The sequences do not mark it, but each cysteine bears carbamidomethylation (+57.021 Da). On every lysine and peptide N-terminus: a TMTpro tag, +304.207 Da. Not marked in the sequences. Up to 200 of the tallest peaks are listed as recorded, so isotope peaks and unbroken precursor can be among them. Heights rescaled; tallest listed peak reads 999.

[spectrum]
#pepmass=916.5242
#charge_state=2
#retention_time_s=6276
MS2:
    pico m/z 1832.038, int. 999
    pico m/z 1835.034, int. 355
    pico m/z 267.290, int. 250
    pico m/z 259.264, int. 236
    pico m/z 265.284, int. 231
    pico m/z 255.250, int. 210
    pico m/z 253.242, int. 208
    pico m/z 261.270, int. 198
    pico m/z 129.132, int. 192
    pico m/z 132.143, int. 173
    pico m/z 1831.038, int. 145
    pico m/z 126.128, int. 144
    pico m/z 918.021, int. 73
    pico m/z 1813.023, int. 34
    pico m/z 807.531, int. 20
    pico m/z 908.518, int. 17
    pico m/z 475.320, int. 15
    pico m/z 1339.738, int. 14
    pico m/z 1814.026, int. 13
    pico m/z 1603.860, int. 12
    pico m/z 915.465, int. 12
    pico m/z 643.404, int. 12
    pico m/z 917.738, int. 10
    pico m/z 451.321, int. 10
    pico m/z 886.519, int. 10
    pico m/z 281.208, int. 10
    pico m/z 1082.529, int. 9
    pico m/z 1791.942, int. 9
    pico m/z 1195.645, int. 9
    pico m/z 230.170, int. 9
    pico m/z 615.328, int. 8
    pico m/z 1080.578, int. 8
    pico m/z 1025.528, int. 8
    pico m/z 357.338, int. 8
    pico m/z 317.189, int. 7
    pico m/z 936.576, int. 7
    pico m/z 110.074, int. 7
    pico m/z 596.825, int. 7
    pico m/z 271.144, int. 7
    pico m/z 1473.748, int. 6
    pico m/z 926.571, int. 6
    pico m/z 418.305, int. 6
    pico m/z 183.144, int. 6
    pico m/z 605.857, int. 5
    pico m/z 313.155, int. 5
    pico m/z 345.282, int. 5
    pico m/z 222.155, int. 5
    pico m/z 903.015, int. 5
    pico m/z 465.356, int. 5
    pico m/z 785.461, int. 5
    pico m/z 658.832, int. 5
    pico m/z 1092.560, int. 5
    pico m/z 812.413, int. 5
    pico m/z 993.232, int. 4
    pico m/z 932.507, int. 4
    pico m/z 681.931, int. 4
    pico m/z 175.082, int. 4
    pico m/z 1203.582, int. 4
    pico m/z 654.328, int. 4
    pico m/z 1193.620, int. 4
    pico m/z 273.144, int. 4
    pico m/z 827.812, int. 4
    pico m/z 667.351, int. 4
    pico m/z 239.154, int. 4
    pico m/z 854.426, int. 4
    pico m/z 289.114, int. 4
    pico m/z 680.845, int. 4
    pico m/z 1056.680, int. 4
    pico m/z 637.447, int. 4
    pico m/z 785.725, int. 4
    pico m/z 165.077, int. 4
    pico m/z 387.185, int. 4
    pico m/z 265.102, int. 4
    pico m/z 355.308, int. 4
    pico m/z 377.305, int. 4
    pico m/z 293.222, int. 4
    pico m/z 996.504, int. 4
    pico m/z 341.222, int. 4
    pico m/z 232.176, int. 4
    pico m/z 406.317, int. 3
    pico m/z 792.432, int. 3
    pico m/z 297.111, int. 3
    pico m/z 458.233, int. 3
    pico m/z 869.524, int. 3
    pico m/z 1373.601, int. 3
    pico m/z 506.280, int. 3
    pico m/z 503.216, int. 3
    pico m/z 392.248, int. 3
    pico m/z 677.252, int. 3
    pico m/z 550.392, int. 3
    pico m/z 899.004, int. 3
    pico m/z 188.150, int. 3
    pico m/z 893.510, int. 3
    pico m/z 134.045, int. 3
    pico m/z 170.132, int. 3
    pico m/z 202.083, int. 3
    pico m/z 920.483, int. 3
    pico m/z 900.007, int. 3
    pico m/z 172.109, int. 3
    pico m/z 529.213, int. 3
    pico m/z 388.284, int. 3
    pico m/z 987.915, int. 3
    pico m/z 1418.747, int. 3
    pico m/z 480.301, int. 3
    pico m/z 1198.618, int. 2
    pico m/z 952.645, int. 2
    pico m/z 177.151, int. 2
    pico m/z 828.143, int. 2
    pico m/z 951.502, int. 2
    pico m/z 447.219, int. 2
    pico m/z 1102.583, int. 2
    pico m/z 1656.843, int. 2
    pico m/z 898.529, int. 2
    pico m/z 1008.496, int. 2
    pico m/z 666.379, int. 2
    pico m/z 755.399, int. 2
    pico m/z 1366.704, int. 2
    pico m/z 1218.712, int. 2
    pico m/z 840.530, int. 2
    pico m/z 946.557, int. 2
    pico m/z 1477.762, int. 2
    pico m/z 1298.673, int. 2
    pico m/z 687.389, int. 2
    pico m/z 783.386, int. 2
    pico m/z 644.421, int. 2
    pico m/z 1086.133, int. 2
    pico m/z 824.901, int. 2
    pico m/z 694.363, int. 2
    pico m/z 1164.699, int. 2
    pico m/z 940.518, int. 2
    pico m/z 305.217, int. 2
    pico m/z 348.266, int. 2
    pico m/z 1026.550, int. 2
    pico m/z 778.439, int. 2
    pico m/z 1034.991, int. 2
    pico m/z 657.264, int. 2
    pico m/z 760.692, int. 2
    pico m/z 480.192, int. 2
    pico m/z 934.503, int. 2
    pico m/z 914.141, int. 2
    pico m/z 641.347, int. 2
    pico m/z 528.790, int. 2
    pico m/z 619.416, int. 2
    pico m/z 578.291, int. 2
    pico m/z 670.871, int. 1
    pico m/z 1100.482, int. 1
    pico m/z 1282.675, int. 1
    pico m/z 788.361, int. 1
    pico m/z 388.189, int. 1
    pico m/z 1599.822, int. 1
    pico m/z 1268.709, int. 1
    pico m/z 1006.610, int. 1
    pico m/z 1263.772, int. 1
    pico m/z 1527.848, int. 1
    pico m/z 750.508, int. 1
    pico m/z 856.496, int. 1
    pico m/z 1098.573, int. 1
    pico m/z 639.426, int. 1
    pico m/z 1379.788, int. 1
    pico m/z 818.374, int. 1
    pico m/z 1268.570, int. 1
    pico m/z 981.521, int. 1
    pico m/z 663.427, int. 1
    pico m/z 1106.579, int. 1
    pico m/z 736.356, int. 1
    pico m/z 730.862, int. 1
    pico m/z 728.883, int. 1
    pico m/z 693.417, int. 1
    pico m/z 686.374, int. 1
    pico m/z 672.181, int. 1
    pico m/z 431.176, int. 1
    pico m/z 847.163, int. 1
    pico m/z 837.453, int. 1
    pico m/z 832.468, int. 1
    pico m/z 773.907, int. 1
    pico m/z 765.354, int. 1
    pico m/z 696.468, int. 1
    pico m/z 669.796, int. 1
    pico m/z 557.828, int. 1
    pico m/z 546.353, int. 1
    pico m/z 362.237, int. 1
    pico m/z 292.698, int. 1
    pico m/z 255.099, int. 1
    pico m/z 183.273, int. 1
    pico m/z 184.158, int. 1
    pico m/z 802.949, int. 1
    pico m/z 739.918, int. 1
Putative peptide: SNYNLEGISVK
Assignment confidence: 60%
Other possibilities: something unlisted (40%)
Peaks accounted for: [(126.128, "tag reporter"), (129.132, "tag reporter"), (132.143, "tag reporter"), (305.217, "tag ion"), (392.248, "b1"), (451.321, "y1"), (506.280, "b2"), (550.392, "y2"), (619.416, "y3-H2O"), (641.347, "a3"), (750.508, "y4"), (755.399, "a4"), (783.386, "b4"), (807.531, "y5"), (936.576, "y6"), (1008.496, "b6-NH3"), (1025.528, "b6"), (1082.529, "b7"), (1195.645, "b8"), (1282.675, "b9"), (1832.038, "precursor")]

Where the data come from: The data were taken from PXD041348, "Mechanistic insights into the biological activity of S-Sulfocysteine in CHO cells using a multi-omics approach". The sample originates from Cricetulus griseus. Sample details: run type: fraction series; strain: CHO-K1 GS; material: cells; extract: tryptic peptides, high pH reversed-phase fraction; fraction: fraction 3. The proteins were cleaved with trypsin. Spectra from timsTOF Pro.